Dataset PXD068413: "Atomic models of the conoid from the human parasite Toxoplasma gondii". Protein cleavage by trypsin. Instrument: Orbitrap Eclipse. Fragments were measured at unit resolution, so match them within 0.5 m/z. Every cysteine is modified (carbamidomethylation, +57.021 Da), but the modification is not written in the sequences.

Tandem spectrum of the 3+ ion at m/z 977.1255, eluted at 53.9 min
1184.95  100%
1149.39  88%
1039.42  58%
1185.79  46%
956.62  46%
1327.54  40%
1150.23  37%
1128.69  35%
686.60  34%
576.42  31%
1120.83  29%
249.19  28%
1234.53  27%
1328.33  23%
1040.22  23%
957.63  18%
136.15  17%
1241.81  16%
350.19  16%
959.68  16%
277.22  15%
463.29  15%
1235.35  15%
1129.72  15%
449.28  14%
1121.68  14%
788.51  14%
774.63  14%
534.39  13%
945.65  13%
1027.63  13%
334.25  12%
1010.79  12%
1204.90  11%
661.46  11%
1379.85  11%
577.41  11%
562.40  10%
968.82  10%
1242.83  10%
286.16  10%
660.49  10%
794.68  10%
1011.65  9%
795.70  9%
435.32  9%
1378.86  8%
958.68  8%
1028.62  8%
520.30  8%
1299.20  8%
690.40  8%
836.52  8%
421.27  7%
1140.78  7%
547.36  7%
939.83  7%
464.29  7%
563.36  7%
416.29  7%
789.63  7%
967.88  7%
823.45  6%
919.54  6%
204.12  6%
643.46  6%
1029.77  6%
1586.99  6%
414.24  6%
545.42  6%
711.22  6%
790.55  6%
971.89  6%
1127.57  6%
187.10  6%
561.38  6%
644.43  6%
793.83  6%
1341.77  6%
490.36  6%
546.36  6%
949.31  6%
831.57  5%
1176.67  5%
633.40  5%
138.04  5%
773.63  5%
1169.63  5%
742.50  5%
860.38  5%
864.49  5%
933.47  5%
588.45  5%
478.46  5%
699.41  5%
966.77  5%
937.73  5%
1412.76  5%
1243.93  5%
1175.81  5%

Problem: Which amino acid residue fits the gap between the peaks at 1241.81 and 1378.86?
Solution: A residue mass of 137.06, that of histidine (H), matches the observed gap of 137.05.

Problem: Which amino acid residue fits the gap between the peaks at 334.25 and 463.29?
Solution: A difference of 129.04 is observed; it matches glutamate (E), residue mass 129.04.

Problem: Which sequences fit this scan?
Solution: IYGEVAGYGASCDAHHITAPAPDGSGLSR, 99%

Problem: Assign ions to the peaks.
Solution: 1184.95 y24++; 1149.39 y23++; 1039.42 y21++; 956.62 y10; 1327.54 y27++; 1128.69 y12; 576.42 y6; 1120.83 y22++; 249.19 a2; 1234.53 y25++; 957.63 y10 M+1; 136.15 immonium Y; 1241.81 y13; 277.22 b2; 463.29 b4; 1129.72 y12 M+1; 788.51 y8; 534.39 a5; 1027.63 y11; 334.25 b3; 1010.79 y20++; 577.41 y6 M+1; 562.40 b5; 1242.83 y13 M+1; 435.32 a4; 1378.86 y14; 1028.62 y11 M+1; 690.40 b7; 789.63 y8 M+1; 1586.99 y16; 633.40 b6